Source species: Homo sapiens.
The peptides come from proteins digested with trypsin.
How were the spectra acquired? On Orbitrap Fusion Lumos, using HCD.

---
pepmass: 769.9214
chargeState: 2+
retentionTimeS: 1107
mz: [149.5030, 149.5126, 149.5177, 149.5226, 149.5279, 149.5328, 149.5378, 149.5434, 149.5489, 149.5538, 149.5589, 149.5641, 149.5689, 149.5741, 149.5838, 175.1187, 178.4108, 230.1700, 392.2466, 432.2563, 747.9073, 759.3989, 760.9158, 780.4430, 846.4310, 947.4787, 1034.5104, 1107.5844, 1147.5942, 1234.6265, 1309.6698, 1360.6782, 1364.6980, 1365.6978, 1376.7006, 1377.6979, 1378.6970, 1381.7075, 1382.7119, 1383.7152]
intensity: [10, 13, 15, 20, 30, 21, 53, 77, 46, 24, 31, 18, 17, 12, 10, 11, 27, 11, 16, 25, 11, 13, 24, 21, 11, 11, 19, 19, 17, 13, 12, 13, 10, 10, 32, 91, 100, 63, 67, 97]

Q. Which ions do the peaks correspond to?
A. 175.1187 = y1, 432.2563 = y4, 759.3989 = y7, 846.4310 = y8, 947.4787 = y9, 1034.5104 = y10, 1147.5942 = y11, 392.2466 = b1, 780.4430 = b5, 1107.5844 = b8, 760.9158 = precursor-18^2

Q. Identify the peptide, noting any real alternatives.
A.
1. (+304.21)-SLSTSPTELGSR (99%)

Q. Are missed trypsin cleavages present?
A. There are none.